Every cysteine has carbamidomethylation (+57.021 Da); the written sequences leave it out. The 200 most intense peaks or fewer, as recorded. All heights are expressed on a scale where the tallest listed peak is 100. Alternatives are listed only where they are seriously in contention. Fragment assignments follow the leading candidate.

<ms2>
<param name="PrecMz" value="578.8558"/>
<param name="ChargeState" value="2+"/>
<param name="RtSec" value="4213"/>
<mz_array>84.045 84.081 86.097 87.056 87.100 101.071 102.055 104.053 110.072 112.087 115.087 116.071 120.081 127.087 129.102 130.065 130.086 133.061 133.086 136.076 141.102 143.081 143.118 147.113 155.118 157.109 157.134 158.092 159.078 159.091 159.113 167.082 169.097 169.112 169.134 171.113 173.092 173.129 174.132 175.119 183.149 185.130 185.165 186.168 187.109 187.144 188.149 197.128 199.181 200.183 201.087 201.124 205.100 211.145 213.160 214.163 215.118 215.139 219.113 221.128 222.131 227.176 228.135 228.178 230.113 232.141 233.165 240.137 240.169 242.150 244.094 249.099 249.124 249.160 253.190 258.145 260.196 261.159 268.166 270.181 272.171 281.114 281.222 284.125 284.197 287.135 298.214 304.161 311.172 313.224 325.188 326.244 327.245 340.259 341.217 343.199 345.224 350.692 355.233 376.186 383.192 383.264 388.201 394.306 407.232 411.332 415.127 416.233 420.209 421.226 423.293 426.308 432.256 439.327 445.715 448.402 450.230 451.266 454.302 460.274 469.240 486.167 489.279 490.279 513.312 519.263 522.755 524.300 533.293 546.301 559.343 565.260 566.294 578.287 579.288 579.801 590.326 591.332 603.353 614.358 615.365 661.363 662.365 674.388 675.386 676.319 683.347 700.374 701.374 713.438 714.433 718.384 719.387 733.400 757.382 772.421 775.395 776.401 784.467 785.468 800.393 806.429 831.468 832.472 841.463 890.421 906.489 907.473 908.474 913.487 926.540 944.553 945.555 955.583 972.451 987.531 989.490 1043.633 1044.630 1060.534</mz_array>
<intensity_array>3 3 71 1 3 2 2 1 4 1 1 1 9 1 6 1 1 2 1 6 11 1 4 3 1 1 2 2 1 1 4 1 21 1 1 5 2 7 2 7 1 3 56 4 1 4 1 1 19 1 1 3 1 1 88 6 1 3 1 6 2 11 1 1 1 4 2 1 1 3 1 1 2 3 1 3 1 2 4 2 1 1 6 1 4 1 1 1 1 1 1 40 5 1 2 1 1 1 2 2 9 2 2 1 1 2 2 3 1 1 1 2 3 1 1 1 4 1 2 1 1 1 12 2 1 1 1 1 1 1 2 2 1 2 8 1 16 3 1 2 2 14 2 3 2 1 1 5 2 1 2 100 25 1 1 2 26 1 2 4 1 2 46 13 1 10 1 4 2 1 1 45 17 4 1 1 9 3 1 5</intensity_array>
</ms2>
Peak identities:
y1: 175.119
y2: 232.141
y3: 345.224
y4: 432.256
y5: 489.279
y6: 590.326
y7: 661.363
y8: 718.384
y9: 831.468
y10: 944.553
b2: 213.160
b3: 326.244
b4: 439.327
y1-H2O: 157.109
y1-NH3: 158.092
y8-H2O: 700.374
y8-H2O^2: 350.692
y9-H2O^2: 407.232
y10-H2O: 926.540
y11-H2O^2: 513.312
a2: 185.165
a4: 411.332
internal LG-CO: 143.118
internal TG: 159.078
internal LG: 171.113
internal AT: 173.092
internal SI-CO: 173.129
internal LL-CO: 199.181
internal SI: 201.124
internal LL: 227.176
internal GAT: 230.113
internal GSI-H2O: 240.137
internal LGA: 242.150
internal GSI: 258.145
internal LLG: 284.197
internal GATG: 287.135
internal LGAT: 343.199
internal LLGA: 355.233
internal VLLG: 383.264
imm. L/I: 86.097
imm. R-NH3: 112.087
imm. L/I isotope: 87.100
internal SI-CO isotope: 174.132
a2 isotope: 186.168
internal LL-CO isotope: 200.183
b2 isotope: 214.163
internal LL isotope: 228.178
b3 isotope: 327.245
y5 isotope: 490.279
y6 isotope: 591.332
y7 isotope: 662.365
y8-H2O isotope: 701.374
y8 isotope: 719.387
y9 isotope: 832.472
y10 isotope: 945.555
Candidate peptides:
#1 IVLLGATGSIGR (confidence 0.99)
PTMs: none; Share of listed intensity explained: 70%; Bonds covered: 10 of 11; Residues the ladder does not order: I1-V2

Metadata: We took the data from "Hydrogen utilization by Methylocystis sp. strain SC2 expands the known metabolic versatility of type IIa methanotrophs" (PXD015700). Source organism: Methylocystis hydrogenophila. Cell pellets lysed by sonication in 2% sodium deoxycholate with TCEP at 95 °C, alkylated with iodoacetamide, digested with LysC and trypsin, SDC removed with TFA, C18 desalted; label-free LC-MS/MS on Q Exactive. Experimental condition: strain: SC2; material: cells. Proteins were cut into peptides with trypsin. The experiment used Q Exactive as its mass spectrometer.